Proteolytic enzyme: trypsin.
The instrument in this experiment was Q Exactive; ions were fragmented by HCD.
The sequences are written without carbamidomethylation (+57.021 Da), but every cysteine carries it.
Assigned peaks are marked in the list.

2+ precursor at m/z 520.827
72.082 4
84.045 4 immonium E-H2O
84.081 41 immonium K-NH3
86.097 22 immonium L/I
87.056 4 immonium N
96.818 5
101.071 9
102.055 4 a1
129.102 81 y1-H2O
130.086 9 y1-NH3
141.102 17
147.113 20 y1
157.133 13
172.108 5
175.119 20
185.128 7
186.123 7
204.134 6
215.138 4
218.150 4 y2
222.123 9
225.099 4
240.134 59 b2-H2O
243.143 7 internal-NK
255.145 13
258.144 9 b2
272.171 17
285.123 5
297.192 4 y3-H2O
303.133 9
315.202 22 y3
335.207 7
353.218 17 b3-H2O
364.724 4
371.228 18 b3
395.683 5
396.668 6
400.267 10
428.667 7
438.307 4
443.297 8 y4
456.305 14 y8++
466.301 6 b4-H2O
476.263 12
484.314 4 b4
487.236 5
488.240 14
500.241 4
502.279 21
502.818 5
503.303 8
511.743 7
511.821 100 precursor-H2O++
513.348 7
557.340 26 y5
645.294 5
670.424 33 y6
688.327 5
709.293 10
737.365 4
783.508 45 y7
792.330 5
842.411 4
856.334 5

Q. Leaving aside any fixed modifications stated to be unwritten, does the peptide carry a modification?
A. No, nothing to report.

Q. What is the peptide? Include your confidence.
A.
1) EKLINKPAK	0.99

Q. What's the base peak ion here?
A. m/z 511.821 is due to precursor-H2O++, that is, the whole peptide after loss of water.

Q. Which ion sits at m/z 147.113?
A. m/z 147.113, ion y1, the last residue (K), charge 1+.

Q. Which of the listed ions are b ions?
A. b2, b3 and b4.

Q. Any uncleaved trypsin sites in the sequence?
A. 1, namely after K2.